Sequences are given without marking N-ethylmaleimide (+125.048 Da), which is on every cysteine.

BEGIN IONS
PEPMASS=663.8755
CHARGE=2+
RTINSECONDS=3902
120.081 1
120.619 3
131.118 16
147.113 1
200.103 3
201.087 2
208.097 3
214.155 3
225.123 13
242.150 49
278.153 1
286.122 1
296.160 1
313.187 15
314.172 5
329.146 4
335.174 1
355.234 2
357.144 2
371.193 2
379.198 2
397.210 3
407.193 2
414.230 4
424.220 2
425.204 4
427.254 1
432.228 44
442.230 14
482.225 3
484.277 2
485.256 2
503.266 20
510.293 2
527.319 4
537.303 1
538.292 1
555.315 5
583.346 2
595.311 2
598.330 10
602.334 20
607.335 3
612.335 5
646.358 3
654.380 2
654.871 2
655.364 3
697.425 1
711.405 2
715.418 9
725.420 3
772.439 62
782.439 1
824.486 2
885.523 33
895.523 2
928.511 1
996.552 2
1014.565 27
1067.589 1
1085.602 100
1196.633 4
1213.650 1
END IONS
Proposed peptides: {"LQAELGIVAPGMK": "secure, 99%"}
Modifications: none
Molecular formula: C59H103N15O17S
Monoisotopic mass: 1325.7377 Da
Share of listed intensity explained: 89%
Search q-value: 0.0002
Residues the ladder does not order: none
Fragment annotation:
* 1085.602 = y(11)
* 772.439 = y(8)
* 242.150 = b(2)
* 432.228 = y(4)
* 885.523 = y(9)
* 1014.565 = y(10)
* 503.266 = y(5)
* 602.334 = y(6)
* 313.187 = b(3)
* 442.230 = b(4)
* 225.123 = b(2)-17
* 598.330 = y(12)-18(2+)
* 715.418 = y(7)
* 555.315 = b(5)
* 612.335 = b(6)
* 314.172 = internal AEL
* 425.204 = b(4)-17
* 1196.633 = y(12)-17
* 329.146 = internal QAE
* 527.319 = a(5)
* 655.364 = p-17(2+)
* 725.420 = b(7)
* 214.155 = a(2)
* 200.103 = internal QA
* 607.335 = y(12)(2+)
* 424.220 = b(4)-18
* 824.486 = b(8)
* 595.311 = b(6)-17
* 371.193 = internal AELG
* 201.087 = internal AE
* 895.523 = b(9)
* 654.871 = p-18(2+)
* 996.552 = y(10)-18
* 1067.589 = y(11)-18
* 278.153 = y(2)
* 296.160 = b(3)-17
* 147.113 = y(1)
* 335.174 = y(3)
* 697.425 = a(7)
* 537.303 = b(5)-18
* 538.292 = b(5)-17
* 1213.650 = y(12)
* 286.122 = internal PGM

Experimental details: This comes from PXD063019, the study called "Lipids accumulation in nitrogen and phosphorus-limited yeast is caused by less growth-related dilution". The study covers Yarrowia lipolytica and Rhodotorula toruloides. The sample: strain: IFO0880; material: cells; method: label-free data-dependent acquisition, Orbitrap Fusion Lumos. Protein cleavage by trypsin. Fragmentation: HCD.